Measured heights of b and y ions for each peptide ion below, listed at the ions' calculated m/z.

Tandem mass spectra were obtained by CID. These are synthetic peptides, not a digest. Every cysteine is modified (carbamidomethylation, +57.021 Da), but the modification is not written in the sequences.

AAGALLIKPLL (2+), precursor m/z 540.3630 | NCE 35
200.103 50 b3
245.186 20 y2
271.140 160 b4
342.239 470 y3
369.747 10 b8(2+)
384.224 470 b5
405.297 40 y7(2+)
418.274 30 b9(2+)
469.326 170 y9(2+)
470.334 799 y4
474.816 70 b10(2+)
497.308 959 b6
504.844 20 y10(2+)
583.418 999 y5
610.392 849 b7
696.502 869 y6
738.487 430 b8
809.586 410 y7
835.540 20 b9
880.623 20 y8
937.644 70 y9
948.624 170 b10

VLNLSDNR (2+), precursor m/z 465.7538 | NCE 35
213.160 270 b2
289.162 130 y2
327.203 220 b3
359.678 90 y6(2+)
404.189 110 y3
416.220 60 y7(2+)
440.287 210 b4
491.221 549 y4
527.319 50 b5
604.305 240 y5
642.346 80 b6
718.348 999 y6
831.432 30 y7

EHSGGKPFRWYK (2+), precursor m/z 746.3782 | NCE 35
267.109 125 b2
354.141 31 b3
496.255 62 y3
596.279 94 b6
613.327 156 y10(2+)
652.357 62 y4
673.325 250 b11(2+)
681.857 999 y11(2+)
693.331 62 b7
896.478 500 y6
996.501 62 b9
1081.594 31 y8
1138.616 125 y9
1225.648 187 y10